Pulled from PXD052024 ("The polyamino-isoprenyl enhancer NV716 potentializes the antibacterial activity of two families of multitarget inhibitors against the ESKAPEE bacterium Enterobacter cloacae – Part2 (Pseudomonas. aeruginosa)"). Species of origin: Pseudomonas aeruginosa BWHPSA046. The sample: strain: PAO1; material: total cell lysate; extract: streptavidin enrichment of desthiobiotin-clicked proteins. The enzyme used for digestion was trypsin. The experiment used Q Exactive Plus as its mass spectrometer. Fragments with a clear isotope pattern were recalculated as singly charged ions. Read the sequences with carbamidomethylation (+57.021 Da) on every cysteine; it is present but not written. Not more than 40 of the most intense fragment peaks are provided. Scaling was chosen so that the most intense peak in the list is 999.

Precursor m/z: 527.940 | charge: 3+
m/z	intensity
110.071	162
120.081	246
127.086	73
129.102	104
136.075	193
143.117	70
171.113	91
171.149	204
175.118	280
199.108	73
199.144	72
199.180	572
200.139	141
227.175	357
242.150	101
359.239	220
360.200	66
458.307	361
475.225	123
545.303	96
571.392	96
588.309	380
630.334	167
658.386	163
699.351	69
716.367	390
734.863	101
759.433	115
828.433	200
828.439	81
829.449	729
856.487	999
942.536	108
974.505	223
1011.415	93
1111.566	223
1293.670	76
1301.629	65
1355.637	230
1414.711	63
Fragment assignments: y1 +R at 175.118, y3 +LA at 359.239, y4 +V at 458.307, y5 +I at 571.392, y9 at 974.505, y10 +H at 1111.566, y12 +DE at 1355.637, y13++ +I at 734.863, b2 +LI at 227.175, b9 at 1011.415, y7-H2O at 828.439, a2 at 199.180, imm(H) at 110.071
Putative IDs:
  LIDEHGADCIVLAR (almost certain)
PTMs: only the fixed ones; Matched intensity: 37%; Bonds covered: 8 of 13; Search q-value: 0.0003; Source protein: Formyltetrahydrofolate deformylase (purU1, Q9HW87); Protein positions: 157-170; Measured neutral mass: 1580.798 Da; Order not shown by the fragments: D3-E4, G6-C9, L12-A13